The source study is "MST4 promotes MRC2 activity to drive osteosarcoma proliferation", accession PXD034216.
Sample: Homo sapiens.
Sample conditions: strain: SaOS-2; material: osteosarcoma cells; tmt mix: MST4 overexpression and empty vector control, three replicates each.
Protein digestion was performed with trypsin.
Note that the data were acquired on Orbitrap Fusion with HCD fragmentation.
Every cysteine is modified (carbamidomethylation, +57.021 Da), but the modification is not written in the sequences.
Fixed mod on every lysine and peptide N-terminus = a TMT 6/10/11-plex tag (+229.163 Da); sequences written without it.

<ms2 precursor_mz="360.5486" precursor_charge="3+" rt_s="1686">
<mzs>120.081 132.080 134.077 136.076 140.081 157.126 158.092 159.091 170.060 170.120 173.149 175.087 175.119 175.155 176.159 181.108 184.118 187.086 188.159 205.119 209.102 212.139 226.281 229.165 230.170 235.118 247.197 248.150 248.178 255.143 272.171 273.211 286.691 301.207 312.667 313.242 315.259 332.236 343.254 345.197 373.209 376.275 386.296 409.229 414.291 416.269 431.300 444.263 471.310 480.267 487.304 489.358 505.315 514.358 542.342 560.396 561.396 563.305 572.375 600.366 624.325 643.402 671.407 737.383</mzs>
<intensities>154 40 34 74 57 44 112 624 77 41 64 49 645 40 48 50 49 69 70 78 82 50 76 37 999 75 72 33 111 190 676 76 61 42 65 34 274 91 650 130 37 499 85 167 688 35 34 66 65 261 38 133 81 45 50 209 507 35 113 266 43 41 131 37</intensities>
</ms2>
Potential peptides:
  IAWAHPR	99%
Formula: C48[13C]4H79N14[15N]O10
Theoretical neutral mass: 1078.6239 Da
Precursor mass error: +0.1 ppm
Matched intensity: 63%
Backbone bonds with an ion: 6 of 6
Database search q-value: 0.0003
Source protein: Phosphatidylinositol 4-kinase type 2-beta (PI4K2B, Q8TCG2)
Position in protein: 33-39
Protein's organism: Homo sapiens
Neutral mass: 1078.624 Da
Annotation: y1 = 175.119, y2 = 272.171, y3 = 409.229, y3++ = 205.119, y4 = 480.267, y6 = 737.383, b1 = 343.254, b2 = 414.291, b3 = 600.366, b4 = 671.407, y1-NH3 = 158.092, y2-NH3 = 255.143, a1 = 315.259, a2 = 386.296, a3 = 572.375, internal AH-CO = 181.108, internal AH = 209.102, internal HP = 235.118, W immonium = 159.091, whole tag = 230.170